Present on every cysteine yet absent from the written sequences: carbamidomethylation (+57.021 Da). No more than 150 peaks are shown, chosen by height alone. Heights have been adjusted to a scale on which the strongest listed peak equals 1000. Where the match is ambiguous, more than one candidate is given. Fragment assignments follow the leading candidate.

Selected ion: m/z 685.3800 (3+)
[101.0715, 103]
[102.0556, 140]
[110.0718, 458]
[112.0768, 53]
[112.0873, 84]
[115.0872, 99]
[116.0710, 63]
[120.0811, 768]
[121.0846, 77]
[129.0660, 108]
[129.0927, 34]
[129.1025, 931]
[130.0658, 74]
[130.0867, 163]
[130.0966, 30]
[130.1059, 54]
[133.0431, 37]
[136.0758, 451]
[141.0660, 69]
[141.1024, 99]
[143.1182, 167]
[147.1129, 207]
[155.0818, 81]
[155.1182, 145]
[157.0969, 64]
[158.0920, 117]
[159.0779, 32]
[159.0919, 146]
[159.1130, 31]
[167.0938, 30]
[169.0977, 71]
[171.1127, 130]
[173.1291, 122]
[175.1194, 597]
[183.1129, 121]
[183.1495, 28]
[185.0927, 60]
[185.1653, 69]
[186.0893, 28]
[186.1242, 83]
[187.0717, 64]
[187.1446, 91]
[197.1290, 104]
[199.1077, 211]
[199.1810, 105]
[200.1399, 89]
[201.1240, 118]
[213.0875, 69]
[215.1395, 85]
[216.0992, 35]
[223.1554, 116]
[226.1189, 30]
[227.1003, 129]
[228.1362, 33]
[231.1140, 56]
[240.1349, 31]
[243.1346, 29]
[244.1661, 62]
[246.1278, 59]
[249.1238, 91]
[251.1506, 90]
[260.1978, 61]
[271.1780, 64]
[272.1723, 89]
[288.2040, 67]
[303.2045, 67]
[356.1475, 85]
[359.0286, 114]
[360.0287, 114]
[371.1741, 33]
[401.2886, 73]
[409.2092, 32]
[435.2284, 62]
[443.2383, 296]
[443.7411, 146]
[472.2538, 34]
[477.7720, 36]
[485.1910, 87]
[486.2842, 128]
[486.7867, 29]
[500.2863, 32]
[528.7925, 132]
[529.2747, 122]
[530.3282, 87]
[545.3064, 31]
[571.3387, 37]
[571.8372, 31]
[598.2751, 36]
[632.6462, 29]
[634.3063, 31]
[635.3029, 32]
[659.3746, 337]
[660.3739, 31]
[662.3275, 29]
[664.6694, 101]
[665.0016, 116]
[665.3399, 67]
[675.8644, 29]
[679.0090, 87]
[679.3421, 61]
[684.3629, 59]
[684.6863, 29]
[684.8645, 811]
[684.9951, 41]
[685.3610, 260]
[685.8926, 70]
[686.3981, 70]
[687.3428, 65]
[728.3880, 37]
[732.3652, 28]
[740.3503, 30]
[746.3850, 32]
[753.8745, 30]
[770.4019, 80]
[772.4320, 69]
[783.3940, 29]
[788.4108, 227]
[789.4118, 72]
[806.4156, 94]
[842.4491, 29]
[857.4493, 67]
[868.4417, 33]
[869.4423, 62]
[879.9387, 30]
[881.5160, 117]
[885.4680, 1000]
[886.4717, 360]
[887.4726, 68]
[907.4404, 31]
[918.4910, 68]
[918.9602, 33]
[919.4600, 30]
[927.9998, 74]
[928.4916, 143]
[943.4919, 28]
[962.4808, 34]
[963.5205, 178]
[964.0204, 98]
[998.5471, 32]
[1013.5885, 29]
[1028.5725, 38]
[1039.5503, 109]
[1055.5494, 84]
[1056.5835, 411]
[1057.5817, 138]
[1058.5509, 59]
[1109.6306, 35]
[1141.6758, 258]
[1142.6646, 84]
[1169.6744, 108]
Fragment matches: 175.1194 = y1+ +R; 288.2040 = y2+ +L; 401.2886 = y3+ +L; 530.3282 = y4+ +E; 659.3746 = y5+ +E; 788.4108 = y6+ +E; 885.4680 = y7+ +P; 443.2383 = y7++; 998.5471 = y8+ +I; 927.9998 = y16++; 963.5205 = y17++ +A; 200.1399 = b2+ +KA; 772.4320 = b7+; 500.2863 = b9++ +NL; 1056.5835 = b10+ +G; 528.7925 = b10++; 1169.6744 = b11+ +I; 158.0920 = y1-NH3+; 271.1780 = y2-NH3+; 770.4019 = y6-H2O+; 868.4417 = y7-NH3+; 183.1129 = b2-NH3+; 869.4423 = b8-NH3+; 435.2284 = b8-NH3++; 1039.5503 = b10-NH3+; 1141.6758 = a11+; 356.1475 = int(PEE); 485.1910 = int(PEEE); 598.2751 = int(PEEEL); 102.0556 = imm E; 112.0873 = imm R-NH3; 443.7411 = y7++ M+1; 660.3739 = y5+ M+1; 789.4118 = y6+ M+1; 886.4717 = y7+ M+1; 887.4726 = y7+ M+2; 964.0204 = y17++ M+1; 1057.5817 = b10+ M+1
Best match: KASSRLENLGIPEEELLR
Certainty: almost certain, 98%
Mods: none; Monoisotopic mass: 2053.1168 Da; Bonds covered: 12 of 17; Species: Homo sapiens; Observed mass: 2053.118 Da

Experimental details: Sampled organism(s): Homo sapiens. Experimental condition: material: peripheral blood mononuclear cells; treatment: untreated control; extract: cytoplasmic proteins; method: LC-MS/MS, Q Exactive. The digest was prepared with trypsin. Fragmentation technique: HCD.